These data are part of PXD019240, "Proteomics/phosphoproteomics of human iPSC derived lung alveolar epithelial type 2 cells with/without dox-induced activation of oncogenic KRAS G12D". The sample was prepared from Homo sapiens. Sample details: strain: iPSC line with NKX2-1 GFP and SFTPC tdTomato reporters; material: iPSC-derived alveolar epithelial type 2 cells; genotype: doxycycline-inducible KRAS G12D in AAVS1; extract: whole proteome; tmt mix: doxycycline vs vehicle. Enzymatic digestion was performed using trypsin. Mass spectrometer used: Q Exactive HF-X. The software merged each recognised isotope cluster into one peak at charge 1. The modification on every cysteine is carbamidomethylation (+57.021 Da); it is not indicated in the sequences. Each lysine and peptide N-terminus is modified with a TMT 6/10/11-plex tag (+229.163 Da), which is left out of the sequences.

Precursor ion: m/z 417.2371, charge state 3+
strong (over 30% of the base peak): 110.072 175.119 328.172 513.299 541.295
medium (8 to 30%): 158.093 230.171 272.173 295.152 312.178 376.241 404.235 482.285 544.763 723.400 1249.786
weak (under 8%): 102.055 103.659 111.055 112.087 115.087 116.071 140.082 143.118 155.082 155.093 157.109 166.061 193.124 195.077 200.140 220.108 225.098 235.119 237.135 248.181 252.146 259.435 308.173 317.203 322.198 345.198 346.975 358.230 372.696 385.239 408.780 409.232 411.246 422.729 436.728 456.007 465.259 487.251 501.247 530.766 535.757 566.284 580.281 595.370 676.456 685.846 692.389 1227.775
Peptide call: SSHNLAVHR
Confidence in the match: secure
PTMs: only the fixed ones | Chemical formula: C50[13C]4H89N18[15N]O15 | Monoisotopic mass: 1248.6890 Da | Error: +0.4 ppm | Matched intensity: 68%
Ions assigned: 110.072 Imm-H, 112.087 Imm-R-NH3, 157.109 y1-H2O, 158.093 y1-NH3, 175.119 y1, 225.098 SH internal, 230.171 whole tag, 237.135 VH internal, 295.152 y2-NH3, 308.173 AVH internal, 312.178 y2, 317.203 b1, 328.172 b4++, 376.241 a2, 404.235 b2, 411.246 y3, 465.259 y4-NH3, 482.285 y4, 513.299 a3, 541.295 b3, 595.370 y5, 692.389 y6-NH3